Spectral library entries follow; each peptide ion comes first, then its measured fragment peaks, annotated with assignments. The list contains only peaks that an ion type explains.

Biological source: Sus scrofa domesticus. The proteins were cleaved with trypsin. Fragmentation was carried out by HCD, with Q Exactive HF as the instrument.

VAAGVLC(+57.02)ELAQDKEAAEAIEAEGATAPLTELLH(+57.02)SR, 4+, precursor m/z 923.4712
#1 mz 262.151 intens 6 = y2
#2 mz 271.177 intens 10 = a4
#3 mz 272.126 intens 5 = int. EAA
#4 mz 299.172 intens 19 = b4
#5 mz 314.172 intens 6 = int. ELA
#6 mz 370.245 intens 10 = a5
#7 mz 398.241 intens 11 = b5
#8 mz 403.163 intens 8 = int. LC(+57.02)E
#9 mz 456.233 intens 13 = y3
#10 mz 511.326 intens 6 = b6
#11 mz 561.818 intens 22 = y9 2+
#12 mz 569.317 intens 9 = y4
#13 mz 597.339 intens 7 = y10 2+
#14 mz 647.864 intens 5 = y11 2+
#15 mz 648.361 intens 5 = y11 2+ iso1
#16 mz 682.401 intens 9 = y5
#17 mz 711.888 intens 13 = y13 2+
#18 mz 776.409 intens 7 = y14 2+
#19 mz 800.393 intens 5 = b8
#20 mz 811.444 intens 9 = y6
#21 mz 811.930 intens 9 = y15 2+
#22 mz 812.437 intens 12 = y15 2+ iso1
#23 mz 876.448 intens 8 = y16 2+
#24 mz 912.487 intens 15 = y7
#25 mz 932.987 intens 5 = y17 2+
#26 mz 933.489 intens 7 = y17 2+ iso1
#27 mz 968.520 intens 5 = y18 2+
#28 mz 1025.578 intens 6 = y8
#29 mz 1122.628 intens 100 = y9
#30 mz 1193.665 intens 24 = y10
#31 mz 1294.714 intens 24 = y11
#32 mz 1365.747 intens 11 = y12
#33 mz 1422.773 intens 19 = y13
#34 mz 1551.816 intens 10 = y14
#35 mz 1622.859 intens 6 = y15
Certainty: probable, 90%

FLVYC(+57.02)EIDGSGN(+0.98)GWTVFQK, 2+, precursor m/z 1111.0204
#1 mz 159.091 intens 4 = W immonium
#2 mz 233.165 intens 55 = a2
#3 mz 235.144 intens 8 = int. VY-CO
#4 mz 257.161 intens 11 = y2-H2O
#5 mz 258.145 intens 16 = y2-NH3
#6 mz 261.160 intens 100 = b2
#7 mz 262.086 intens 4 = int. C(+57.02)E-CO
#8 mz 263.139 intens 5 = int. VY
#9 mz 275.172 intens 13 = y2
#10 mz 276.135 intens 18 = int. FQ
#11 mz 290.081 intens 22 = int. C(+57.02)E
#12 mz 324.101 intens 23 = int. YC(+57.02)
#13 mz 360.228 intens 37 = b3
#14 mz 387.203 intens 7 = int. WTV
#15 mz 403.164 intens 12 = int. C(+57.02)EI
#16 mz 422.240 intens 64 = y3
#17 mz 453.144 intens 27 = int. YC(+57.02)E
#18 mz 495.299 intens 6 = a4
#19 mz 518.191 intens 9 = int. C(+57.02)EID
#20 mz 521.310 intens 23 = y4
#21 mz 523.292 intens 6 = b4
#22 mz 552.211 intens 7 = int. VYC(+57.02)E
#23 mz 566.230 intens 8 = int. YC(+57.02)EI
#24 mz 622.358 intens 27 = y5
#25 mz 683.326 intens 4 = b5
#26 mz 808.439 intens 10 = y6
#27 mz 812.367 intens 9 = b6
#28 mz 865.457 intens 49 = y7
#29 mz 925.441 intens 4 = b7
#30 mz 980.484 intens 21 = y8
#31 mz 1037.509 intens 24 = y9
#32 mz 1124.549 intens 12 = y10
#33 mz 1163.559 intens 5 = y11-H2O
#34 mz 1181.560 intens 41 = y11
#35 mz 1278.575 intens 6 = y12-H2O
#36 mz 1279.581 intens 6 = y12-H2O iso1
#37 mz 1296.585 intens 45 = y12
#38 mz 1409.674 intens 23 = y13
#39 mz 1520.703 intens 5 = y14-H2O
#40 mz 1538.706 intens 13 = y14
#41 mz 1681.716 intens 5 = y15-NH3
#42 mz 1698.742 intens 12 = y15
#43 mz 1861.813 intens 8 = y16
Certainty: secure, 99%